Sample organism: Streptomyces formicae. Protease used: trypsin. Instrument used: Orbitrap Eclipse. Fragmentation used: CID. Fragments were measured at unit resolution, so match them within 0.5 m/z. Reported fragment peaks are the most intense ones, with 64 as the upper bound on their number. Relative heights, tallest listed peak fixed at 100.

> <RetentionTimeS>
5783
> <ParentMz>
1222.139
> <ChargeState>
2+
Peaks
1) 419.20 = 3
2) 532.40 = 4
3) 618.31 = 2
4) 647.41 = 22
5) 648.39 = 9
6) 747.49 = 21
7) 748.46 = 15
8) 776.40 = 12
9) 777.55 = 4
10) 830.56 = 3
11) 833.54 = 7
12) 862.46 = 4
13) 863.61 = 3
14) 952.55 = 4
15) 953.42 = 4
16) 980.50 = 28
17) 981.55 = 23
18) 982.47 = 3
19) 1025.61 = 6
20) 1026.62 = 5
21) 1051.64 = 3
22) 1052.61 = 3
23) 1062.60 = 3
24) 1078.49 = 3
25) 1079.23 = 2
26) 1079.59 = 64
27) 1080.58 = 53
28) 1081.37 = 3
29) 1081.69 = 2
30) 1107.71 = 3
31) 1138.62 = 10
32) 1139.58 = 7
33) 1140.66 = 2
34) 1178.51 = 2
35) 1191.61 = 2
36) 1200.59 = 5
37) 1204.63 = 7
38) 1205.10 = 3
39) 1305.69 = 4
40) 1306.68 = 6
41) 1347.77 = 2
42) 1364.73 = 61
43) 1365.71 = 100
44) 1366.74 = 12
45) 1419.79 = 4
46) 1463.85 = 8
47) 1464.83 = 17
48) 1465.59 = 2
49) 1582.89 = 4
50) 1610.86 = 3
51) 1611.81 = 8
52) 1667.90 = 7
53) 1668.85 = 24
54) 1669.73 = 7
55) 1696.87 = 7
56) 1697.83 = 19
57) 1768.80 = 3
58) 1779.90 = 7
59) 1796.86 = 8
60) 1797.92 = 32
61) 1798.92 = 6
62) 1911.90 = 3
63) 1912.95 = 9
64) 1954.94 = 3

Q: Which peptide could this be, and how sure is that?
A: (tmtpro)-NLDEGFVPELYDASVLTTR, high, 99%

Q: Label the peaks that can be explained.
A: {"b1": 419.20, "b2": 532.40, "b3": 647.41, "b3 iso1": 648.39, "y7": 747.49, "b4": 776.40, "b4 iso1": 777.55, "b5": 833.54, "y8": 862.46, "y8 iso1": 863.61, "a6": 952.55, "b6": 980.50, "y9": 1025.61, "a7": 1051.64, "b7-17": 1062.60, "b7": 1079.59, "b7 iso1": 1080.58, "y10": 1138.62, "y10 iso1": 1139.58, "b9": 1305.69, "y12-17": 1347.77, "y12": 1364.73, "y13": 1463.85, "y14": 1610.86, "y15": 1667.90, "a12": 1668.85, "b12": 1696.87, "y16-17": 1779.90, "y16": 1796.86, "y17": 1911.90}

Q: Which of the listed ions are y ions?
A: y7, y8, y9, y10, y12, y13, y14, y15, y16 and y17.

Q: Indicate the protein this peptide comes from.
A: O-phosphoserine sulfhydrylase (KY5_3048c, A0A291Q970), residues 214 to 232; the same sequence is also encoded elsewhere (other genes: 1).

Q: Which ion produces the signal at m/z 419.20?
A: Ion b1 is the peak at m/z 419.20: the first residue (N), charge 1+.

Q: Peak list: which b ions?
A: b1, b2, b3, b4, b5, b6, b7, b9 and b12.